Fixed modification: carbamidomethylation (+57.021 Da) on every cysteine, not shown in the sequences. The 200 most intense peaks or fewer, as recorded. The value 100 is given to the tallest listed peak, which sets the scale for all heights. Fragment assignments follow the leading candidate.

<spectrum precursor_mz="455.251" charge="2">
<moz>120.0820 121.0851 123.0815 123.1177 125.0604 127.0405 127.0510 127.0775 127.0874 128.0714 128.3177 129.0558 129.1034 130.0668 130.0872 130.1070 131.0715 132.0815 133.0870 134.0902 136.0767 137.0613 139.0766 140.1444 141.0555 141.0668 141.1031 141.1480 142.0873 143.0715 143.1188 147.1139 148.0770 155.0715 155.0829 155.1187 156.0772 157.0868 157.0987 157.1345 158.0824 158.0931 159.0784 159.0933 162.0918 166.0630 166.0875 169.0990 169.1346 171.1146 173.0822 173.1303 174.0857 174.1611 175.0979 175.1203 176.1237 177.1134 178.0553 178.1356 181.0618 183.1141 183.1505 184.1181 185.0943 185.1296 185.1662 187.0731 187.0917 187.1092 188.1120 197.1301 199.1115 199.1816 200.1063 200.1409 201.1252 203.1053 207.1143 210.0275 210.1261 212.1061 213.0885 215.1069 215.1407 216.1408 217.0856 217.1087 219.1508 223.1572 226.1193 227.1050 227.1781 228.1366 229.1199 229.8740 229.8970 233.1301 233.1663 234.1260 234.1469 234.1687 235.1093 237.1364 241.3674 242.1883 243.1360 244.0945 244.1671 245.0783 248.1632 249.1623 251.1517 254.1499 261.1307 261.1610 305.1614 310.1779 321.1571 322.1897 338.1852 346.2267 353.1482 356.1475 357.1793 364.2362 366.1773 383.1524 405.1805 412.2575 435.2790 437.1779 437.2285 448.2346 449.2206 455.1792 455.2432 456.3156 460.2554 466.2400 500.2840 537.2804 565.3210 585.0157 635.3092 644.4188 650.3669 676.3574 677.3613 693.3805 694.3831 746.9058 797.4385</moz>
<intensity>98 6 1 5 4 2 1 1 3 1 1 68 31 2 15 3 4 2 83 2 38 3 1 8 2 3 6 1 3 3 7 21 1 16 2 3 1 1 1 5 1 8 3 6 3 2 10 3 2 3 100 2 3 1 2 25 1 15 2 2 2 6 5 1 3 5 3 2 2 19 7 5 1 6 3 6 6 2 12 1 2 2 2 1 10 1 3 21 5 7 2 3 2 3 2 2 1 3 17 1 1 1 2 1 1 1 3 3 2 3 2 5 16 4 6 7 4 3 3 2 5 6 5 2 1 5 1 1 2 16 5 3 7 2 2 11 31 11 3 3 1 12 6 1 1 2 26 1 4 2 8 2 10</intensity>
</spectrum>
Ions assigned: y(1) (175.1203), y(2) (338.1852), y(3) (466.2400), y(4) (537.2804), y(5) (650.3669), y(1)-NH3 (158.0931), y(2)-NH3 (321.1571), y(3)-H2O (448.2346), y(3)-NH3 (449.2206), Y immonium (136.0767), y(1) isotope (176.1237)
Possible peptides:
- KMLAQYR - moderate, 80%
- none of these - very low, 20%
Neutral mass: 908.487 Da

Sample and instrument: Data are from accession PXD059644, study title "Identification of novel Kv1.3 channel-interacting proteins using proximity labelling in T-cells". Taxonomy: Homo sapiens. Sample conditions: strain: Jurkat clone E6-1; material: cells; medium: RPMI-1640 with 10% FBS. The enzyme used for digestion was trypsin. Measurements were performed with Q Exactive as the instrument. Processing: isotope clusters collapsed and converted to charge 1; other peaks left as measured.